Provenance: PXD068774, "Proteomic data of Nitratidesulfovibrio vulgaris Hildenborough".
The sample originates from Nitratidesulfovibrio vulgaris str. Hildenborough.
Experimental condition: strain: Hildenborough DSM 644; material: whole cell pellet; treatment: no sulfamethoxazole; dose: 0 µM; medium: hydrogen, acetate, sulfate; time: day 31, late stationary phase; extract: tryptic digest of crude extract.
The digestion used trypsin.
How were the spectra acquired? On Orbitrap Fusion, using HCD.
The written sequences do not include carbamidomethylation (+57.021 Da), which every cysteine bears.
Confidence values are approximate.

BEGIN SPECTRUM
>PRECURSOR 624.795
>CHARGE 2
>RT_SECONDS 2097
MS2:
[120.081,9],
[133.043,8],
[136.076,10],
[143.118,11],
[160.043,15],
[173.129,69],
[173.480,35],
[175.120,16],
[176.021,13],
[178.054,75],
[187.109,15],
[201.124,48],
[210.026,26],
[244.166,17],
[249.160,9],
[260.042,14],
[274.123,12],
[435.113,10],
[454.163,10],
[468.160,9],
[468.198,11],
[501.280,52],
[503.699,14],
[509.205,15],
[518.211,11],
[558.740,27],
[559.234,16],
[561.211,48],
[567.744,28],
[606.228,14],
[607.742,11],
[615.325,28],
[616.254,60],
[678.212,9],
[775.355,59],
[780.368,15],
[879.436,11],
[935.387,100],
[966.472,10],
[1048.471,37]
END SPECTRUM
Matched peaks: 175.120 y1 | 501.280 y4 | 615.325 y5 | 775.355 y6 | 935.387 y7 | 468.198 y7²⁺ | 1048.471 y8 | 201.124 b2 | 173.129 a2 | 274.123 int(IC) | 435.113 int(CCN) | 133.043 imm(C(cam))
Peptide call: SLICCNPTQR (almost certain, 99%)
Modifications: only the fixed ones
Chemical formula: C49H85N17O17S2
Intensity explained: 44%
Precursor neutral mass: 1247.575 Da